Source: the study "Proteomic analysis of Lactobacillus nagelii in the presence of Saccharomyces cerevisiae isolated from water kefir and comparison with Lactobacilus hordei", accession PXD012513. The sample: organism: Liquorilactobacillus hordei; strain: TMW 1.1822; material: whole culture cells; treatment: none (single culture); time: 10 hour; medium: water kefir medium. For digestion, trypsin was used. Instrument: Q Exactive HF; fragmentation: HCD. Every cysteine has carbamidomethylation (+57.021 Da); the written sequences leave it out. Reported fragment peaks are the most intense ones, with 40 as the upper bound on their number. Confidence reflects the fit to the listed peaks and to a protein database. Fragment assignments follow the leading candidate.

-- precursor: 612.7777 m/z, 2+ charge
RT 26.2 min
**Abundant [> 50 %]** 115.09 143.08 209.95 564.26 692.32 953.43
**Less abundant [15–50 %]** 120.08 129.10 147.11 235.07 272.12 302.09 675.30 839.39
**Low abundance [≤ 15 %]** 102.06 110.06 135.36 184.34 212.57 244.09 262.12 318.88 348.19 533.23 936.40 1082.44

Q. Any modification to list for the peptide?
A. Nope.

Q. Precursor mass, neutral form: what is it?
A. 1223.541 Da = 2 × (m/z − 1.00728).

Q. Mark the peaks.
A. y1 (147.11), y3 (348.19), y5 (564.26), y6 (692.32), y7 (839.39), y8 (953.43), b2 (143.08), b3 (272.12), b5 (533.23), y1-18 (129.10), y6-17 (675.30), y8-17 (936.40), a2 (115.09), internal EN (244.09), internal NF (262.12), imm(E) (102.06), imm(F) (120.08)

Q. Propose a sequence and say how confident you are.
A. {"AAENFQTDNSK": 0.99}

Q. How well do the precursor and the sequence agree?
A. A theoretical m/z of 612.7782 puts the error at -0.8 ppm.